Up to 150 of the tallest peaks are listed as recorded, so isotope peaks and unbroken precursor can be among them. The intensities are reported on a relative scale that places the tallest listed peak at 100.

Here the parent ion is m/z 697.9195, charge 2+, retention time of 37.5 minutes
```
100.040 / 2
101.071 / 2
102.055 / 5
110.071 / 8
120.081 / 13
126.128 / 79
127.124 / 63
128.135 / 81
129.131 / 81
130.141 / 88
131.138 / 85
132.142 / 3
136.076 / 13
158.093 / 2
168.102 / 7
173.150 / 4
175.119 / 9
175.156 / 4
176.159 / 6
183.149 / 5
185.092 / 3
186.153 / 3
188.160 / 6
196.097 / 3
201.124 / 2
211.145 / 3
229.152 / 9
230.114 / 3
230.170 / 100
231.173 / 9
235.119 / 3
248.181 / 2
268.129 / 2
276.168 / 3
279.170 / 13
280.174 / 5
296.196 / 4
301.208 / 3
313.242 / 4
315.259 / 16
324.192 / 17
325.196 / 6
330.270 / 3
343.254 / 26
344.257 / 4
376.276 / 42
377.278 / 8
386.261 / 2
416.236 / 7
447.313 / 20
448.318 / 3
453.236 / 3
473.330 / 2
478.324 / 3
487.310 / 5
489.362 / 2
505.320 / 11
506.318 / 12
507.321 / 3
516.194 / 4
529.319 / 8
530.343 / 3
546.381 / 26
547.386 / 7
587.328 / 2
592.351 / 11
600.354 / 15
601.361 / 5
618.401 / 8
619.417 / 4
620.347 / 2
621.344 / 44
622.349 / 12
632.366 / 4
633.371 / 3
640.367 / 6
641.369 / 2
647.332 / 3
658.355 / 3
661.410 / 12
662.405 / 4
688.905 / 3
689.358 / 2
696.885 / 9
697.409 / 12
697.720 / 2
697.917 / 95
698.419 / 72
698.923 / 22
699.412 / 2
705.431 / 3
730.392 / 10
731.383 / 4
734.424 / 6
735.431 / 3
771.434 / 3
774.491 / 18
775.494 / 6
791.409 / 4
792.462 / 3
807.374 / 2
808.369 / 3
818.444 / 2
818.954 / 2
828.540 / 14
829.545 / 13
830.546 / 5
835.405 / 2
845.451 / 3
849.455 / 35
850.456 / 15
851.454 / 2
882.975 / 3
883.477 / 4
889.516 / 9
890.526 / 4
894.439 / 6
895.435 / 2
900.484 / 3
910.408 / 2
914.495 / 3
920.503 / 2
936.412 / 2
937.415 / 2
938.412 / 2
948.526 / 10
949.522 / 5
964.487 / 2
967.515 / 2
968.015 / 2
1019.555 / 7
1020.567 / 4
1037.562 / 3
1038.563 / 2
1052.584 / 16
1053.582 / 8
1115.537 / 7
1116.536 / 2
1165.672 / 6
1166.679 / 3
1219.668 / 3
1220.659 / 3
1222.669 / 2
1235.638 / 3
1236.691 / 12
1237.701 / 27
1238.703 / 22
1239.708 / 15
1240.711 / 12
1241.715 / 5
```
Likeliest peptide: [TMT6plex]-LYDIDVAK[TMT6plex] (0.99)
Mods: a TMT 6/10/11-plex tag on the N-terminus and a TMT 6/10/11-plex tag on K8
Formula: C59[13C]8H109N11[15N]2O18
Calculated monoisotopic mass: 1393.8223 Da
Precursor mass error: +1.6 ppm
Matched intensity: 68%
Bond coverage: 7 of 7
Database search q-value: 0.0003
Source protein: Large ribosomal subunit protein uL23 (RPL23A, P62750)
Position in protein: 116-123
Organism: Homo sapiens
Marked peaks: 126.128 is reporter ion | 127.124 is reporter ion | 128.135 is reporter ion | 129.131 is reporter ion | 130.141 is reporter ion | 131.138 is reporter ion | 132.142 is reporter ion M+1 | 136.076 is immonium Y | 230.170 is cleaved tag | 231.173 is cleaved tag M+1 | 315.259 is a1 | 343.254 is b1 | 344.257 is b1 M+1 | 376.276 is y1 | 377.278 is y1 M+1 | 447.313 is y2 | 448.318 is y2 M+1 | 478.324 is a2 | 506.318 is b2 | 507.321 is b2 M+1 | 546.381 is y3 | 547.386 is y3 M+1 | 621.344 is b3 | 622.349 is b3 M+1 | 661.410 is y4 | 697.917 is precursor^2 | 698.419 is precursor^2 M+1 | 698.923 is precursor^2 M+2 | 734.424 is b4 | 735.431 is b4 M+1 | 774.491 is y5 | 775.494 is y5 M+1 | 849.455 is b5 | 850.456 is b5 M+1 | 851.454 is b5 M+2 | 889.516 is y6 | 890.526 is y6 M+1 | 948.526 is b6 | 949.522 is b6 M+1 | 1019.555 is b7 | 1020.567 is b7 M+1 | 1052.584 is y7 | 1053.582 is y7 M+1

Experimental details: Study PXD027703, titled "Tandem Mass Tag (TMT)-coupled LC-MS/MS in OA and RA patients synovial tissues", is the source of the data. This one is from Homo sapiens. Proteins were subjected to digestion with trypsin. Spectra from Q Exactive, fragmentation method HCD.